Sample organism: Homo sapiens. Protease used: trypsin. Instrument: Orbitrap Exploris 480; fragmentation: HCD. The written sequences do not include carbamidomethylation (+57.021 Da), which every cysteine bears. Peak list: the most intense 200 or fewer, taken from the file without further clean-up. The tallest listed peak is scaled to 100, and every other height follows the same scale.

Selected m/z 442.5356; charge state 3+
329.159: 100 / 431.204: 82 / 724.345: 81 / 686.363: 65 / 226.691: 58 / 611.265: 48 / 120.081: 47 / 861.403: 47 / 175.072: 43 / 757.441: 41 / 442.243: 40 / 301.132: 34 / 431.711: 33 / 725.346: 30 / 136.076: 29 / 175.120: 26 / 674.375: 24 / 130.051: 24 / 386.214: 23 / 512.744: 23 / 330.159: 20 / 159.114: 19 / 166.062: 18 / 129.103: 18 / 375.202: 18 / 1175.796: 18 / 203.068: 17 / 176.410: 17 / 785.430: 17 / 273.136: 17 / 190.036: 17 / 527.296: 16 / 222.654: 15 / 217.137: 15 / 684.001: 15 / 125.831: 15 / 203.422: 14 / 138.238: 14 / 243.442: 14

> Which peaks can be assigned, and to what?
y1 +R 175.120, y4 +ECF 611.265, y5 +I 724.345, y6 +H 861.403, y6 2+ 431.204, y7 2+ +Y 512.744, b2 +DS 203.068, a2 175.072, internal-YH-CO 273.136, internal-YH 301.132, imm F 120.081, imm Y 136.076, y5 M+1 725.346

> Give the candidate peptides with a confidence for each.
1) DSVYHIECFR, 0.99

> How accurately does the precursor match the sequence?
The calculated value is m/z 442.5363, and the resulting error is -1.5 ppm.

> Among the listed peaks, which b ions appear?
b2.